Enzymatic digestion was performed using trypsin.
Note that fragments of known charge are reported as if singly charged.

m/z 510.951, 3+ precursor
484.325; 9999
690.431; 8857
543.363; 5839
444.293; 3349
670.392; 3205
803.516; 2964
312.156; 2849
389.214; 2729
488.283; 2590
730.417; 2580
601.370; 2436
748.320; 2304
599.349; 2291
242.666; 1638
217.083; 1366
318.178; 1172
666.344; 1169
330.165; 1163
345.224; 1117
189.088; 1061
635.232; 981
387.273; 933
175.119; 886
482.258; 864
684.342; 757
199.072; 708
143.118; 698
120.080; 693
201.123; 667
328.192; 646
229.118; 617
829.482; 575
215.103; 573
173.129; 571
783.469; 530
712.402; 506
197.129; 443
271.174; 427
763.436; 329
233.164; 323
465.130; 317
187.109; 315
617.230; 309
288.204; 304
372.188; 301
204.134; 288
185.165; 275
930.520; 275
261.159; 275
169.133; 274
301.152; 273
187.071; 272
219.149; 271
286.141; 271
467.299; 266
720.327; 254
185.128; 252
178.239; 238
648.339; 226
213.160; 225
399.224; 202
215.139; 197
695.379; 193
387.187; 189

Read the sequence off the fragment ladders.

Precursor m/z = 510.951, charge = 3+, neutral mass = 1529.831 Da.

y ions in order from the C-terminus, measured from water plus a proton (19.018):
y2 204.134: +185.116 = a gap, perhaps G + K
y3 318.178: +114.044 = N
y4 389.214: +71.036 = A
y5 488.283: +99.069 = V
y6 601.370: +113.087 = L/I
y7 730.417: +129.047 = E
y8 829.482: +99.065 = V
y9 930.520: +101.038 = T
Remainder from the last y ion to MH+: 600.32 = a gap (residues unknown)

b ladder as read from the N-terminus, with a proton (1.007) as the base:
b2 215.103: +214.096 = a gap, perhaps D + V
b3 328.192: +113.089 = L/I
b4 399.224: +71.032 = A

The complement of y 930.520 lies 202.10 from b 399.224: possibly T + T

From these steps alone: <gap 214.096>LA<gap 202.10>TVELVAN<gap 185.116>. L stands for leucine or isoleucine, which have the same mass.

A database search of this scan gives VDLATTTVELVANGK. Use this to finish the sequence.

VD weighs 214.095, for the gap of 214.096.
TT weighs 202.095, for the gap of 202.10.
GK weighs 185.116, for the gap of 185.116.
Calculated mass 1529.830 Da; observed 1529.831 Da.

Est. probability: 99%
Labelled peaks: a2 = 187.109, y2 = 204.134, b2 = 215.103, y3-17 = 301.152, internal-TVE-18 = 312.156, y3 = 318.178, b3 = 328.192, internal-TVE = 330.165, y4-17 = 372.188, y4 = 389.214, b4 = 399.224, b5-18 = 482.258, y5 = 488.283, y6 = 601.370, y7-18 = 712.402, y7 = 730.417, y8 = 829.482, y9 = 930.520